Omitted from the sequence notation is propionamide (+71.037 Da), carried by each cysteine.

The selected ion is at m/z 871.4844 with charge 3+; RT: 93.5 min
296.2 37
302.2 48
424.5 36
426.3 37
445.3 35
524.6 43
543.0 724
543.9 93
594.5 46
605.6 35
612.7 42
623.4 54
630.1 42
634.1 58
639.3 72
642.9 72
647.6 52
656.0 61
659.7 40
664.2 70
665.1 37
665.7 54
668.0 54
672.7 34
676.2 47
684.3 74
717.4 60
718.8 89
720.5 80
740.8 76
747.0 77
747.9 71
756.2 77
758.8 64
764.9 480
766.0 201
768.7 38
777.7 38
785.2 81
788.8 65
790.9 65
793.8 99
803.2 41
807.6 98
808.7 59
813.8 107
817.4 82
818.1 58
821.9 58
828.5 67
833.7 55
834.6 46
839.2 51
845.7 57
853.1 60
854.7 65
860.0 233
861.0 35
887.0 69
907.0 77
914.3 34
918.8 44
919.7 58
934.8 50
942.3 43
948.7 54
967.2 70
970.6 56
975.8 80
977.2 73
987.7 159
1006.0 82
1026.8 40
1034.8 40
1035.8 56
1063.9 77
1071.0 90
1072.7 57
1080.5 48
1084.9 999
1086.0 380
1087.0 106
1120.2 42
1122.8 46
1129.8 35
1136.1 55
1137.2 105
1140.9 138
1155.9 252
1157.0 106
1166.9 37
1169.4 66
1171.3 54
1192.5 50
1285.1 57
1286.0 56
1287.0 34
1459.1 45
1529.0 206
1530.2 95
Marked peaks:
987.7	y9
1084.9	y10 +P
543.0	y10++
1155.9	y11 +A
948.7	y18++
793.8	y23+++
845.7	b8
1140.9	b11 +PVV
1529.0	b15
813.8	b16++ +P
918.8	b18++ +PI
1122.8	b11-H2O
720.5	b14-H2O++
764.9	y22+++ or b15++
1086.0	y10 13C
1157.0	y11 13C
1530.2	b15 13C
Assignment: AYSPQGLKPVVSTEAPPIIFATPTK, probability 0.90
PTMs: none
Elemental formula: C122H194N28O35
Theoretical neutral mass: 2611.4261 Da
Error: +2.0 ppm
Share of listed intensity explained: 44%
Cleavages seen: 8 of 24
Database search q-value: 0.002
Source protein: Cytochrome c oxidase subunit 7A2-like, mitochondrial (COX7A2L, O14548)
Position in protein: 20-44
Organism: Homo sapiens
Precursor neutral mass: 2611.431 Da
Cleavage: one end was not made by the enzyme
Order not shown by the fragments: A1-Y2, S3-L7, P9-V11, S12-E14, P17-I18, I19-K25

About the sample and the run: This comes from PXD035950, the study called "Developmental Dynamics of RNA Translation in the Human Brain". This sample is of Homo sapiens origin. Experimental condition: material: neurons. The enzyme used for digestion was trypsin. Spectra were recorded on LTQ Orbitrap Velos using CID fragmentation. The fragment scans are low resolution (about ±0.5 m/z).